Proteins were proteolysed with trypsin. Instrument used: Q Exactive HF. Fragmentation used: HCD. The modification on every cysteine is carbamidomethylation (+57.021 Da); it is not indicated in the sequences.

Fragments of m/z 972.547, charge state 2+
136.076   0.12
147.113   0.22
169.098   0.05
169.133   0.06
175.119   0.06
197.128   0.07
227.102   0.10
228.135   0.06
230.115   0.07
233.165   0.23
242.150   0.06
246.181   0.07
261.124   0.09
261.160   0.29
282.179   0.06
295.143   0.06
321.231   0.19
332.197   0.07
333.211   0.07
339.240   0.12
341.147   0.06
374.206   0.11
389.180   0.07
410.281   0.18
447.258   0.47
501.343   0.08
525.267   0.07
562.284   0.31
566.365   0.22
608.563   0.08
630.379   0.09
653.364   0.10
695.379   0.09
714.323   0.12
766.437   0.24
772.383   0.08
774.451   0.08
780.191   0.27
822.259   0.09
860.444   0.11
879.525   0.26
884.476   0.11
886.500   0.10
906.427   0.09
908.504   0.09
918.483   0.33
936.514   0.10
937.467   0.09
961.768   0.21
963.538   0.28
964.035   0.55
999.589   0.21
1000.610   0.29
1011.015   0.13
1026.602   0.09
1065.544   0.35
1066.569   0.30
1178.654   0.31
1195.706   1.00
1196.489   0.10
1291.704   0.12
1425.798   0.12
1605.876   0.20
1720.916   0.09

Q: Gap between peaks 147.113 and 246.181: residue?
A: The step is 99.068; valine (V) has residue mass 99.068 and matches it.

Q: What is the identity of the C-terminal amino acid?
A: Lysine (K)

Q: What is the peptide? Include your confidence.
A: {"KPLANELLFGSLVDGGSVK": 0.99}

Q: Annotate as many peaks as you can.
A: 147.113 y1, 233.165 int LF-28, 246.181 y2, 261.160 int LF, 321.231 b3-18, 333.211 y3, 339.240 b3, 410.281 b4, 447.258 y5, 525.267 int PLANE, 562.284 y6, 653.364 b6, 766.437 b7, 879.525 b8, 908.504 y18^2, 918.483 y10, 963.538 parent-18^2, 964.035 parent-17^2, 1026.602 b9, 1065.544 y11, 1178.654 y12, 1291.704 y13, 1605.876 y16